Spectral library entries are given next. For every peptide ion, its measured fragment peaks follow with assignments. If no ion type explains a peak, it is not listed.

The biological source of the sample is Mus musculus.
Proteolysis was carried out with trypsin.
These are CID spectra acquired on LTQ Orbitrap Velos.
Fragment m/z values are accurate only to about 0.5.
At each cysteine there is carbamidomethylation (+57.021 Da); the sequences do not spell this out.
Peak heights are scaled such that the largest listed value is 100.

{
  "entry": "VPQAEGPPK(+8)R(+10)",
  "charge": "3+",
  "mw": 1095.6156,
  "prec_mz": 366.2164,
  "peaks": [[197.05,4,"b2"],[286.76,17,"y5++"],[333.37,100,"y9+++"],[418.45,5,"y3"],[419.35,1,"y3 isotope"],[442.13,17,"y8-H2O++ or y8-NH3++"],[450.73,14,"y8++"],[499.17,37,"y9++"],[525.32,3,"b5"]]
}
Certainty: 99%

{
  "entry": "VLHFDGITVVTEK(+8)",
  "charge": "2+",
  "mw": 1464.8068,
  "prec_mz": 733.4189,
  "peaks": [[284.20,4,"y2"],[332.34,5,"b3-H2O"],[350.29,16,"b3"],[385.17,8,"y3"],[386.33,3,"y3 isotope"],[484.45,10,"y4"],[497.32,4,"b4"],[612.36,7,"b5"],[613.41,2,"b5 isotope"],[627.30,100,"y11++"],[669.52,3,"b6"],[684.28,23,"y6 or y12++"],[782.53,9,"b7"],[783.56,4,"b7 isotope"],[797.66,3,"y7"],[854.59,24,"y8"],[865.51,5,"b8-H2O"],[964.60,5,"b9-H2O"],[965.59,3,"b9-H2O isotope"],[969.74,37,"y9"],[970.62,16,"y9 isotope"],[982.69,6,"b9"],[983.78,5,"b9 isotope"],[1081.79,17,"b10"],[1082.76,13,"b10 isotope"],[1116.64,47,"y10"],[1117.69,14,"y10 isotope"],[1164.69,2,"b11-H2O"],[1253.65,4,"y11"]]
}
Certainty: 99%

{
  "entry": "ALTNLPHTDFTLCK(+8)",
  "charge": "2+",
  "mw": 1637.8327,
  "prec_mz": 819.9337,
  "peaks": [[315.25,5,"y2"],[382.39,3,"b4-H2O"],[400.28,4,"b4"],[495.38,4,"b5-H2O"],[513.36,11,"b5"],[514.34,3,"b5 isotope"],[529.39,6,"y4"],[676.47,8,"y5"],[677.63,3,"y5 isotope"],[728.16,17,"y12++"],[791.59,4,"y6"],[892.66,8,"y7"],[893.52,4,"y7 isotope"],[945.47,3,"b9-H2O"],[963.54,6,"b9"],[964.48,4,"b9 isotope"],[1011.65,4,"y8-H2O"],[1029.60,11,"y8"],[1108.68,7,"y9-H2O"],[1126.58,100,"y9"],[1127.62,42,"y9 isotope"],[1193.71,6,"b11-H2O"],[1239.68,10,"y10"],[1306.76,7,"b12-H2O"],[1324.81,3,"b12"],[1353.79,4,"y11"],[1484.74,3,"b13"]]
}
Certainty: 99%

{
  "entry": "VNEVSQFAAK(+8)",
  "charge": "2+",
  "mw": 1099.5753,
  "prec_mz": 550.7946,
  "peaks": [[197.12,5,"b2-NH3"],[214.12,12,"b2"],[226.17,6,"y2"],[297.26,4,"y3"],[326.27,6,"b3-NH3"],[343.23,27,"b3"],[425.14,12,"b4-NH3"],[426.06,3,"b4-NH3 isotope"],[442.33,14,"b4"],[444.35,12,"y4"],[512.34,4,"b5-NH3"],[572.44,7,"y5"],[640.41,3,"b6-NH3"],[659.44,100,"y6"],[660.43,17,"y6 isotope"],[758.52,46,"y7"],[759.53,10,"y7 isotope"],[786.51,3,"b7-H2O"],[787.53,6,"b7-NH3"],[788.53,3,"b7-NH3 isotope"],[875.64,4,"b8"],[887.56,42,"y8"],[888.56,11,"y8 isotope"],[946.68,4,"b9"],[1001.53,4,"y9"]]
}
Certainty: 99%